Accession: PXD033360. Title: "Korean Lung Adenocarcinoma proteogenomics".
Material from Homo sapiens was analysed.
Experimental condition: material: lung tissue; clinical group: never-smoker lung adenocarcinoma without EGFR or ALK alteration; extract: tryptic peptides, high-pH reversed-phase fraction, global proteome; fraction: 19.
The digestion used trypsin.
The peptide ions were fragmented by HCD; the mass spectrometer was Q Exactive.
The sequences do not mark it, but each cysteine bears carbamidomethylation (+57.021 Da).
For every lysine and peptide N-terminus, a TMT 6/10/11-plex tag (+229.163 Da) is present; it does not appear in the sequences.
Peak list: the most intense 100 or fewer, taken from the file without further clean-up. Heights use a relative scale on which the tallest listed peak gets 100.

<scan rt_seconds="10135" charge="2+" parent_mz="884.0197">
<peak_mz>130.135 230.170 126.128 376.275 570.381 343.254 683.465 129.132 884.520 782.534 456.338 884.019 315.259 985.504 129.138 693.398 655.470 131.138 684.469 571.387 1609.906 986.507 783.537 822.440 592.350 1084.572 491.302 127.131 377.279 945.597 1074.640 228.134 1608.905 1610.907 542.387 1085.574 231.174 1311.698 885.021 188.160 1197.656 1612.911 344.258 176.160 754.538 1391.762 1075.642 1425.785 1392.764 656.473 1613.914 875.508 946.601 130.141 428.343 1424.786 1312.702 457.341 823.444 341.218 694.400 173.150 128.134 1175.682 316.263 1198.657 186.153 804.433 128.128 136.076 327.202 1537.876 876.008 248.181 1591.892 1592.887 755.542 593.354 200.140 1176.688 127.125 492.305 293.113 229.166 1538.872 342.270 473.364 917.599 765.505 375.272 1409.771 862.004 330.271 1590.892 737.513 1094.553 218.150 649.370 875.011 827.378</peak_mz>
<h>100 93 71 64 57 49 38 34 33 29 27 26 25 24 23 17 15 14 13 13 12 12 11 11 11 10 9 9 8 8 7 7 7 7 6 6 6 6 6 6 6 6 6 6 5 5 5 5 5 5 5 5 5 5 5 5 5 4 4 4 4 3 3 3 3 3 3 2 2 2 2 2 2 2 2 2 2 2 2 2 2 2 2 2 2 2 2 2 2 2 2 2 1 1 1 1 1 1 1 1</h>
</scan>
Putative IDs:
1. LLNLVYETTDK: 99%
PTMs: only the fixed ones | Monoisotopic mass: 1766.0231 Da | Intensity explained: 92% | Bond coverage: 10 of 10 | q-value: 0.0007 | Protein match: Anterior gradient protein 2 homolog (AGR2, O95994) | Position in protein: 106-116 | Species: Homo sapiens | Observed mass: 1766.025 Da | Cleavage: one end was not made by the enzyme
What each peak is: 126.128 [reporter ion]; 127.125 [reporter ion]; 127.131 [reporter ion]; 128.128 [reporter ion]; 128.134 [reporter ion]; 129.132 [reporter ion]; 129.138 [reporter ion]; 130.135 [reporter ion]; 130.141 [reporter ion]; 131.138 [reporter ion]; 136.076 [imm(Y)]; 200.140 [internal-LN-CO]; 228.134 [internal-LN]; 230.170 [whole tag]; 231.174 [whole tag isotope]; 293.113 [internal-YE]; 315.259 [a1]; 316.263 [a1 isotope]; 327.202 [internal-NLV]; 341.218 [internal-LNL]; 343.254 [b1]; 344.258 [b1 isotope]; 376.275 [y1]; 377.279 [y1 isotope]; 428.343 [a2]; 456.338 [b2]; 457.341 [b2 isotope]; 491.302 [y2]; 492.305 [y2 isotope]; 542.387 [a3]; 570.381 [b3]; 571.387 [b3 isotope]; 592.350 [y3]; 593.354 [y3 isotope]; 655.470 [a4]; 656.473 [a4 isotope]; 683.465 [b4]; 684.469 [b4 isotope]; 693.398 [y4]; 694.400 [y4 isotope]; 754.538 [a5]; 755.542 [a5 isotope]; 765.505 [b5-NH3]; 782.534 [b5]; 783.537 [b5 isotope]; 804.433 [y5-H2O]; 822.440 [y5]; 823.444 [y5 isotope]; 875.011 [precursor-H2O 2+]; 875.508 [precursor-NH3 2+]; 876.008 [precursor-NH3 2+ isotope]; 884.019 [precursor 2+]; 884.520 [precursor 2+ isotope]; 885.021 [precursor 2+ 2nd isotope]; 917.599 [a6]; 945.597 [b6]; 946.601 [b6 isotope]; 985.504 [y6]; 986.507 [y6 isotope]; 1074.640 [b7]; 1075.642 [b7 isotope]; 1084.572 [y7]; 1085.574 [y7 isotope]; 1175.682 [b8]; 1176.688 [b8 isotope]; 1197.656 [y8]; 1198.657 [y8 isotope]; 1311.698 [y9]; 1312.702 [y9 isotope]; 1391.762 [b10]; 1392.764 [b10 isotope]; 1424.786 [y10]; 1425.785 [y10 isotope]